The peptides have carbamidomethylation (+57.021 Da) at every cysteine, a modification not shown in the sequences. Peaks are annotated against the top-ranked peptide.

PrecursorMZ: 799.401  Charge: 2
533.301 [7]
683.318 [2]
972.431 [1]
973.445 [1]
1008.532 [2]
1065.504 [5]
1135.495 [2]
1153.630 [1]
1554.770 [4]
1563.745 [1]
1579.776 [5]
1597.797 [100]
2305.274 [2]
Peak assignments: 533.301 y5; 1065.504 b11; 1597.797 precursor
Best candidate: AMGAAQVVVTDLSASR + a sodium ion in place of a proton (+21.982 Da) (site open)
Match confidence: 0.25
Neutral mass: 1596.787 Da

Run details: The analysed material came from Mus musculus. Experimental condition: material: sperm from caudal epididymis; time: 8 weeks old; multiplexed genotypes: Tmem232 knockout and wild type. enzyme=trypsin. MS instrument: timsTOF Pro. Fragment m/z values are singly charged equivalents where a charge could be assigned, and as recorded otherwise.